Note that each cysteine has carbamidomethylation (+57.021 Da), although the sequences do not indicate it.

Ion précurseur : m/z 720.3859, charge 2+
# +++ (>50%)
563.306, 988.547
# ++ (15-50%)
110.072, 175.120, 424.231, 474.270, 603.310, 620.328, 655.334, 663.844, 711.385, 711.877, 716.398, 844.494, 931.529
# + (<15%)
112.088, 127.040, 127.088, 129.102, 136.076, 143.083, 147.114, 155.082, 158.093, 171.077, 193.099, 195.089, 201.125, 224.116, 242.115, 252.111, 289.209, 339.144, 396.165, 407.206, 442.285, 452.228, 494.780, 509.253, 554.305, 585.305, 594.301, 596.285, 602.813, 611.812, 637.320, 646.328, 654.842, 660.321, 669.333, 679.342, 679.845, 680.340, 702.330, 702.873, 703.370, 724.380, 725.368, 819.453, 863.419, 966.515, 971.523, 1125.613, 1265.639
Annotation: 175.120 y1; 474.270 y4; 603.310 y5; 716.398 y6; 844.494 y7; 931.529 y8; 988.547 y9; 494.780 y9++; 1125.613 y10; 563.306 y10++; 620.328 y11++; 663.844 y12++; 201.125 b2; 452.228 b4; 509.253 b5; 596.285 b6; 724.380 b7; 966.515 b9; 1265.639 b12; 158.093 y1-NH3; 585.305 y5-H2O; 971.523 y9-NH3; 554.305 y10-H2O++; 611.812 y11-NH3++; 654.842 y12-H2O++; 655.334 y12-NH3++; 819.453 b8-H2O; 424.231 a4; 711.385 prec-H2O++; 711.877 prec-NH3++; 195.089 int. HG; 224.116 int. NH-CO; 252.111 int. NH; 339.144 int. SNH; 396.165 int. SNHG; 110.072 immonium H; 112.088 immonium R-NH3
Possible sequences:
1. ISNHGSKIEGLER: secure, 99%
PTMs: none
Formula: C60H102N20O21
Theoretical neutral mass: 1438.7528 Da
Mass error: +3.1 ppm
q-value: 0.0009
Protein: Laminin subunit alpha-3 (LAMA3, Q16787)
Location: 1881-1893
Protein's organism: Homo sapiens
Cleavage: one end was not made by the enzyme

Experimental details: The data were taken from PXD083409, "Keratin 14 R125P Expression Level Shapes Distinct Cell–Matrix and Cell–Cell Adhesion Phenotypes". Organism of origin: Homo sapiens. Recorded for this sample: material: integrin adhesion complexes from keratinocytes; time: 72 h culture; extract: DTBP-crosslinked integrin adhesion complex isolation, in-gel trypsin digestion. The sample was digested using trypsin. Data were collected on Q Exactive HF.